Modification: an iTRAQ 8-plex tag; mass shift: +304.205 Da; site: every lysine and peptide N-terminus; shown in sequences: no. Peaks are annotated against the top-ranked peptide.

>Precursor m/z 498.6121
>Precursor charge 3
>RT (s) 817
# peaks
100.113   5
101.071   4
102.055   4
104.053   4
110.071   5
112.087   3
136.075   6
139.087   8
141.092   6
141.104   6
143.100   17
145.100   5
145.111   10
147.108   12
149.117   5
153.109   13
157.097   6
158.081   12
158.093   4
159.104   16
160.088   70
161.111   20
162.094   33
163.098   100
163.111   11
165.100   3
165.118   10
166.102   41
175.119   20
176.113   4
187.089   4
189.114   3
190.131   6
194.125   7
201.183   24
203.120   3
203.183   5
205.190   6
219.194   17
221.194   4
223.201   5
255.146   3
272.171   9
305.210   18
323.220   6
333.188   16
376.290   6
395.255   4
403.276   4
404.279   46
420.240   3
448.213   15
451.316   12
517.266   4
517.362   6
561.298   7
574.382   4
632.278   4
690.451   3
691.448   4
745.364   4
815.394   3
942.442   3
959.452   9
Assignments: 112.087 -> Imm-R-17, 158.093 -> y1-17, 175.119 -> y1, 305.210 -> cleaved tag, 333.188 -> y3, 376.290 -> a1, 404.279 -> b1, 448.213 -> y4, 517.362 -> b2, 561.298 -> y5, 574.382 -> b3, 815.394 -> y8-18, 959.452 -> y10-18
Leading candidate: VIGSGTNLDSAR (high, 99%)
Modifications: only the fixed ones | Elemental formula: C55[13C]7H108N19[15N]O22 | Monoisotopic mass: 1492.8152 Da | Share of listed intensity explained: 21% | Cleavages seen: 7 of 11 | Precursor neutral mass: 1492.814 Da

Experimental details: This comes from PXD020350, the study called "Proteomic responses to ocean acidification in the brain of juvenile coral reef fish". The sample under study is from Acanthochromis polyacanthus. Conditions of this sample: material: whole brain; time: juvenile, 5 weeks old; extract: protein, tryptic peptides, SCX fractionated; mixed channels: control and elevated CO2 (short-term, long-term, inter-generational) for sensitive and tolerant parental phenotypes. The protease used was trypsin. The instrument in this experiment was Q Exactive HF.